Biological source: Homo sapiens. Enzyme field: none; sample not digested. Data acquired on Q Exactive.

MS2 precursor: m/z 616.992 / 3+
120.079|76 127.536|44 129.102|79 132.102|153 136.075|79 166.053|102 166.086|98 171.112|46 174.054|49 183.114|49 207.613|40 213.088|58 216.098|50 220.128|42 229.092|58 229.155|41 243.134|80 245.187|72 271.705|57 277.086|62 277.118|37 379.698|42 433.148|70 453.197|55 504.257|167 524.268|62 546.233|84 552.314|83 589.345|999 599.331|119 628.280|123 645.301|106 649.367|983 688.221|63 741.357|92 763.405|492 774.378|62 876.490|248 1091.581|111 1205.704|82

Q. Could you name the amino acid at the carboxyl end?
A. Arginine, R.

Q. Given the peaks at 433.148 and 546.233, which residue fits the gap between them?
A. For a gap of 113.085, the match is leucine or isoleucine (L/I), with residue mass 113.084.

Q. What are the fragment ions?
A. y4 552.314, y5 +P 649.367, y6 +N 763.405, y7 +L 876.490, y9 +SQ 1091.581, b2 +NN 229.092, b4 +GM[+15.9949] 433.148, b5 +I 546.233, b6 +V 645.301, b7-NH3 741.357, int. SQ 216.098, immonium Y 136.075

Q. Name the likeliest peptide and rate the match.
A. NNGM[+15.9949]IVISQLNPYTLR
Chance of being right: 99%

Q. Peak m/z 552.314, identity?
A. It is y4 at m/z 552.314: the last 4 residues (YTLR), charge 1+.

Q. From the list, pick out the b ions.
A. b2, b4, b5 and b6.